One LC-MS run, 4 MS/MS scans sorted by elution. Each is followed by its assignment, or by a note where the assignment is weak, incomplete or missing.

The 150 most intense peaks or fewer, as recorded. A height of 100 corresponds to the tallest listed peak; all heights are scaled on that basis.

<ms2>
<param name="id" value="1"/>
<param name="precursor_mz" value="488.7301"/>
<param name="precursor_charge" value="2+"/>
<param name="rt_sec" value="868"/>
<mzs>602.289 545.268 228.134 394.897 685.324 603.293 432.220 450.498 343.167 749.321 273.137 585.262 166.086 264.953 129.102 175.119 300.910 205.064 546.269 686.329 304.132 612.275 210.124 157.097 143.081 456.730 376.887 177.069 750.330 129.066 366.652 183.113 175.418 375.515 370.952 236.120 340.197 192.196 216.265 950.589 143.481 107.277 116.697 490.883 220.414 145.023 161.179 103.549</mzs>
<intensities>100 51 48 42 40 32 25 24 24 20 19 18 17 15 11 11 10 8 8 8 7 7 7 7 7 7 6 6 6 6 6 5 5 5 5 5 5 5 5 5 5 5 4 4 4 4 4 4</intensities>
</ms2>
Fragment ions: b2 = 129.066, GV-CO internal = 129.102, GV internal = 157.097, y1 = 175.119, M(ox)G-CO internal = 177.069, M(ox)G internal = 205.064, b3-H2O = 210.124, b3 = 228.134, y5++ = 273.137, GVM(ox) internal = 304.132, y7-NH3++ = 366.652, y4 = 432.220, precursor-CH4SO++ = 456.730, y5 = 545.268, y5 isotope = 546.269, y6-NH3 = 585.262, y6 = 602.289, y6 isotope = 603.293, y7-CH4SO = 685.324, y7-CH4SO isotope = 686.329, y7 = 749.321, y7 isotope = 750.330
Assignment: AGVM(ox)GP(ox)P(ox)GSR
Posterior probability: 0.75
Measured neutral mass: 975.446 Da

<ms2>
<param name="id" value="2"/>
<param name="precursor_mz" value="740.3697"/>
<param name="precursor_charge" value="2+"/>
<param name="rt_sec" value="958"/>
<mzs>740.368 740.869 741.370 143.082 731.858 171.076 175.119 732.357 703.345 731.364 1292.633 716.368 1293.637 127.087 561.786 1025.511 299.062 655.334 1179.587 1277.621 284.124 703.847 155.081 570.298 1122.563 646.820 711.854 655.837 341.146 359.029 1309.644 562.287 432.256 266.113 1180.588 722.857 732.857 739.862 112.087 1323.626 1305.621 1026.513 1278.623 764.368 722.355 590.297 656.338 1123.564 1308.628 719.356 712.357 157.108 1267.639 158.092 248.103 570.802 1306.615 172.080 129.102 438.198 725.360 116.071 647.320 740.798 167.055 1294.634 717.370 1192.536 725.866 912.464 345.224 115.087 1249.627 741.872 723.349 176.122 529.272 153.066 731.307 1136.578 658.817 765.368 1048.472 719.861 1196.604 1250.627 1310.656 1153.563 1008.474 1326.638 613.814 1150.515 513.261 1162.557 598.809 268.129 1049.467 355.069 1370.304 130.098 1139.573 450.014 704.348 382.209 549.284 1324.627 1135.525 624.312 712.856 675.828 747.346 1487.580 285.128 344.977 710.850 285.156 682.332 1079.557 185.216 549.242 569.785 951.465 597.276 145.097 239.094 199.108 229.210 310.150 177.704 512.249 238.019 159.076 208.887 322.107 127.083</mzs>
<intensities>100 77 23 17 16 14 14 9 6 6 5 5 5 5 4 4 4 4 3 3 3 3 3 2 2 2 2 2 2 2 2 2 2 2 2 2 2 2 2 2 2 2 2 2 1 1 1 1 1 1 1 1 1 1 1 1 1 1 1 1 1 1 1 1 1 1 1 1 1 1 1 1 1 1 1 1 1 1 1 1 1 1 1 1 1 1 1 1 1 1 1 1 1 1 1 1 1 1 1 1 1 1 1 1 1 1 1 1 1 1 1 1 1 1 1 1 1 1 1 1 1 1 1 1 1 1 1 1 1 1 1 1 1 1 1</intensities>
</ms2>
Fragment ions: imm. R-NH3 = 112.087, GP-CO internal = 127.087, a2 = 143.082, b2-H2O = 153.066, GP internal = 155.081, y1-H2O = 157.108, y1-NH3 = 158.092, b2 = 171.076, b2 isotope = 172.080, y1 = 175.119, y1 isotope = 176.122, b3-H2O = 266.113, P(ox)GP internal = 268.129, b3 = 284.124, b3 isotope = 285.128, b4 = 341.146, y3 = 345.224, y4 = 432.256, b5 = 438.198, y10-NH3++ = 513.261, y5-NH3 = 529.272, y11-NH3++ = 561.786, y11-NH3++ isotope = 562.287, y11++ = 570.298, y11++ isotope = 570.802, y12-NH3++ = 590.297, y12++ = 598.809, y13-NH3++ = 646.820, y13-NH3++ isotope = 647.320, y13++ = 655.334, y13++ isotope = 655.837, y13++ 2nd isotope = 656.338, y14-NH3++ = 703.345, y14-NH3++ isotope = 703.847, y14-NH3++ 2nd isotope = 704.348, y14++ = 711.854, y14++ isotope = 712.357, y14++ 2nd isotope = 712.856, y7 = 716.368, y7 isotope = 717.370, precursor-H2O++ = 731.364, precursor-NH3++ = 731.858, precursor-NH3++ isotope = 732.357, precursor-NH3++ 2nd isotope = 732.857, precursor++ = 740.368, precursor++ isotope = 740.869, precursor++ 2nd isotope = 741.370, precursor++ 3rd isotope = 741.872, b8-NH3 = 747.346, b8 = 764.368, b8 isotope = 765.368, y9-NH3 = 912.464, y10-NH3 = 1025.511, y10-NH3 isotope = 1026.513, b11 = 1048.472, b11 isotope = 1049.467, y11-NH3 = 1122.563, y11-NH3 isotope = 1123.564, b12 = 1135.525, y12-NH3 = 1179.587, y12-NH3 isotope = 1180.588, b13 = 1192.536, y12 = 1196.604, a14 = 1277.621, a14 isotope = 1278.623, y13-NH3 = 1292.633, y13-NH3 isotope = 1293.637, y13-NH3 2nd isotope = 1294.634, b14 = 1305.621, b14 isotope = 1306.615
Assignment: GP(ox)P(ox)GPP(ox)GRP(ox)GNSGIR
Posterior probability: 0.75
Measured neutral mass: 1478.725 Da

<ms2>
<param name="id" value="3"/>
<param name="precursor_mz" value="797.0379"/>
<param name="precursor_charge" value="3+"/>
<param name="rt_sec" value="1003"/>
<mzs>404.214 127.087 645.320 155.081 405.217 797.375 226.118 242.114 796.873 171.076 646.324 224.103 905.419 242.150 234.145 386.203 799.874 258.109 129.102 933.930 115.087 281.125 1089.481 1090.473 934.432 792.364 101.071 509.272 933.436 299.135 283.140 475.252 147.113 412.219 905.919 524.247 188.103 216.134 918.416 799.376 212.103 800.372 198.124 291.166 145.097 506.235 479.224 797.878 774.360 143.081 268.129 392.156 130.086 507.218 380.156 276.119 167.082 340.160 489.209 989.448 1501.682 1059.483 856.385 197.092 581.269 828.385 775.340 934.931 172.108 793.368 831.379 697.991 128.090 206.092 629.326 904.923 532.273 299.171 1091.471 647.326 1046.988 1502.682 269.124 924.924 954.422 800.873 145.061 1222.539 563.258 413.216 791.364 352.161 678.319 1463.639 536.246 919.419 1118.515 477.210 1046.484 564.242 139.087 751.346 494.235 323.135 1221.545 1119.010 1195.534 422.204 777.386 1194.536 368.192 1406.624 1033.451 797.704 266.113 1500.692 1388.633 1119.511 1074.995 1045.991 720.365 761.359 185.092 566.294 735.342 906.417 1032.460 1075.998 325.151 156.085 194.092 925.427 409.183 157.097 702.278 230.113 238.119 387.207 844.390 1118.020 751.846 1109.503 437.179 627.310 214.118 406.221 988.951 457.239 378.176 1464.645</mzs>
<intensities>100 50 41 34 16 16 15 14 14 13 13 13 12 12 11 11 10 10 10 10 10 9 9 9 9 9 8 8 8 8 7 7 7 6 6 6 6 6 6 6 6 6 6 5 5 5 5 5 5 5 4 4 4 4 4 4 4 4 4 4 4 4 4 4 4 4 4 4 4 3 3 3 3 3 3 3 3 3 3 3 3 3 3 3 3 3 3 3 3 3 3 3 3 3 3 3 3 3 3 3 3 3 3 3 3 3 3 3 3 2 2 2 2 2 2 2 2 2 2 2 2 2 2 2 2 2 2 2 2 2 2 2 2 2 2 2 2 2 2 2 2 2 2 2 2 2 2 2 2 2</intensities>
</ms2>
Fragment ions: imm. Q = 101.071, a2 = 127.087, a2 isotope = 128.090, y1-H2O = 129.102, y1-NH3 = 130.086, P(ox)G-CO internal = 143.081, SG internal = 145.061, y1 = 147.113, b2 = 155.081, b2 isotope = 156.085, PS-CO internal = 157.097, PS-H2O internal = 167.082, P(ox)G internal = 171.076, PS internal = 185.092, PQ-CO internal = 198.124, GPG internal = 212.103, a3 = 214.118, y2-H2O = 216.134, b3-H2O = 224.103, PQ internal = 226.118, y2 = 234.145, b3 = 242.114, P(ox)K internal = 242.150, P(ox)GS internal = 258.109, GPP(ox) internal = 268.129, GPGG internal = 269.124, b4-H2O = 281.125, GPQ internal = 283.140, y3 = 291.166, b4 = 299.135, GP(ox)K internal = 299.171, GGPP(ox) internal = 325.151, GPQG internal = 340.160, b5-H2O = 378.176, y4-H2O = 386.203, y4-H2O isotope = 387.207, y4 = 404.214, y4 isotope = 405.217, y4 2nd isotope = 406.221, P(ox)GP(ox)K internal = 412.219, P(ox)KGN internal = 413.216, PGGPP(ox) internal = 422.204, y5-H2O = 457.239, y5 = 475.252, PGGPP(ox)G internal = 479.224, PQGPGG internal = 494.235, b6-H2O = 506.235, b6-NH3 = 507.218, PP(ox)GP(ox)K internal = 509.272, b6 = 524.247, y6 = 532.273, b7-H2O = 563.258, b7-NH3 = 564.242, PP(ox)GP(ox)KG internal = 566.294, b7 = 581.269, y7-H2O = 627.310, y7 = 645.320, y7 isotope = 646.324, y7 2nd isotope = 647.326, b8 = 678.319, b9 = 735.342, y8 = 774.360, b10-NH3 = 775.340, precursor-NH3+++ = 791.364, b10 = 792.364, b10 isotope = 793.368, y17++ = 799.376, y17++ isotope = 799.874, y17++ 2nd isotope = 800.372, y17++ 3rd isotope = 800.873, y9 = 831.379, y20++ = 904.923, y10 = 918.416, y10 isotope = 919.419, y21-NH3++ = 924.924, y21-NH3++ isotope = 925.427, y21++ = 933.436, y21++ isotope = 933.930, y21++ 2nd isotope = 934.432, y21++ 3rd isotope = 934.931, y22-NH3++ = 988.951, y22-NH3++ isotope = 989.448, y11 = 1032.460, y23++ = 1045.991, y23++ isotope = 1046.484, y23++ 2nd isotope = 1046.988, b13 = 1059.483, y12 = 1089.481, y25-NH3++ = 1109.503, y25++ = 1118.020, y25++ isotope = 1118.515, y25++ 2nd isotope = 1119.010, y25++ 3rd isotope = 1119.511, y16 = 1500.692
Assignment: GPSGPQGPGGPP(ox)GP(ox)KGNSGEP(ox)GAP(ox)GSK
Posterior probability: 0.70
Measured neutral mass: 2388.092 Da

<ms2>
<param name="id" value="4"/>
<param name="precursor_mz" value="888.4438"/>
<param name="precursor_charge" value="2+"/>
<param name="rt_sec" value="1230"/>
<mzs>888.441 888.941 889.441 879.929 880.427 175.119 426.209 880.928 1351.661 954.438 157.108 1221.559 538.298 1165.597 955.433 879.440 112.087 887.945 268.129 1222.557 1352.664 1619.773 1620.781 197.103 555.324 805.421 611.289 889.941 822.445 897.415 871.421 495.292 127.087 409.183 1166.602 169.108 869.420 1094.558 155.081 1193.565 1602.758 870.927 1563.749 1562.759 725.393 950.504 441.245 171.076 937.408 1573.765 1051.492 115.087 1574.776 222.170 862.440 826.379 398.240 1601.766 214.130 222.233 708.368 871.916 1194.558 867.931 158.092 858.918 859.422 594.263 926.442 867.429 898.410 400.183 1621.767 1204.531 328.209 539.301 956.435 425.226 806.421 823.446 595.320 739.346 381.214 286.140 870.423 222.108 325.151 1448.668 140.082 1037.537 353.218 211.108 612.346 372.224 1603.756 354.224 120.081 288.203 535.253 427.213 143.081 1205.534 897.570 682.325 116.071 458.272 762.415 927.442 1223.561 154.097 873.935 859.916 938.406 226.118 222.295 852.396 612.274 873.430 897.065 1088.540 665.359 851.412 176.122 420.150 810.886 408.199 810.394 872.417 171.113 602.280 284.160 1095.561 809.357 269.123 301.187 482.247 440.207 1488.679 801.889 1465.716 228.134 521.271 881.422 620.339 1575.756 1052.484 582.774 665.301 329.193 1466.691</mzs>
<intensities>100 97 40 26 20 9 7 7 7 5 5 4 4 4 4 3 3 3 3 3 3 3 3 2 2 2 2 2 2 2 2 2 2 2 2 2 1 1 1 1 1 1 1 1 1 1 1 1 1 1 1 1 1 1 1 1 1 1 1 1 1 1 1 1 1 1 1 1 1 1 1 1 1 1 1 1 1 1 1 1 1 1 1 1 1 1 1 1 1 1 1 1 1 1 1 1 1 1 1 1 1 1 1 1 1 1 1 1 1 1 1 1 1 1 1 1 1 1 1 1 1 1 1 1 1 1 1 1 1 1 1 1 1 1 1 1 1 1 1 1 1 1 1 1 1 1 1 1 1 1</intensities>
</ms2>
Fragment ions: imm. R-NH3 = 112.087, GP-CO internal = 127.087, P(ox)G-CO internal = 143.081, GP internal = 155.081, y1-H2O = 157.108, y1-NH3 = 158.092, P(ox)G internal = 171.076, GL internal = 171.113, y1 = 175.119, y1 isotope = 176.122, b2-NH3 = 197.103, PP(ox) internal = 211.108, b2 = 214.130, AGP internal = 226.118, GPP(ox) internal = 268.129, GPN internal = 269.123, P(ox)GL internal = 284.160, y2 = 288.203, GPP(ox)G internal = 325.151, PP(ox)GL internal = 381.214, b4-NH3 = 408.199, b4 = 425.226, b10-H2O++ = 440.207, y4-NH3 = 441.245, y4 = 458.272, b5 = 482.247, PP(ox)GPP(ox)G internal = 535.253, y5-NH3 = 538.298, y5-NH3 isotope = 539.301, y5 = 555.324, b13++ = 582.774, b6-NH3 = 594.263, y6-NH3 = 595.320, b14-H2O++ = 602.280, b6 = 611.289, y6 = 612.346, b7-NH3 = 665.301, b7 = 682.325, y7-NH3 = 708.368, y7 = 725.393, b8 = 739.346, y8-NH3 = 805.421, y8-NH3 isotope = 806.421, b9-NH3 = 809.357, y18++ = 810.394, y8 = 822.445, y8 isotope = 823.446, b9 = 826.379, y9-NH3 = 862.440, a10 = 869.420, a10 isotope = 870.423, precursor-H2O++ = 879.440, precursor-NH3++ = 879.929, precursor-NH3++ isotope = 880.427, precursor-NH3++ 2nd isotope = 880.928, precursor-NH3++ 3rd isotope = 881.422, precursor++ = 888.441, precursor++ isotope = 888.941, precursor++ 2nd isotope = 889.441, precursor++ 3rd isotope = 889.941, b10 = 897.415, a11 = 926.442, a11 isotope = 927.442, b11-NH3 = 937.408, b11-NH3 isotope = 938.406, y10 = 950.504, b11 = 954.438, b11 isotope = 955.433, b11 2nd isotope = 956.435, y11 = 1037.537, b12 = 1051.492, y12 = 1094.558, y12 isotope = 1095.561, y13 = 1165.597, y13 isotope = 1166.602, a14 = 1193.565, a14 isotope = 1194.558, b14-NH3 = 1204.531, b14-NH3 isotope = 1205.534, b14 = 1221.559, b14 isotope = 1222.557, b14 2nd isotope = 1223.561, y15 = 1351.661, y15 isotope = 1352.664, y16-NH3 = 1448.668, b17 = 1488.679, y17 = 1562.759, a18 = 1573.765, a18 isotope = 1574.776, b18 = 1601.766, y18-NH3 = 1602.758, y18-NH3 isotope = 1603.756, y18 = 1619.773, y18 isotope = 1620.781
Assignment: RGPNGEAGSAGPP(ox)GPP(ox)GLR
Posterior probability: 0.75
Measured neutral mass: 1774.873 Da

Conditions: The sample was sourced from Homo sapiens. Sample details: material: normal palmar fascia explant tissue; clinical group: normal (carpal tunnel surgery control). Digestion enzyme: trypsin. Recorded on Q Exactive.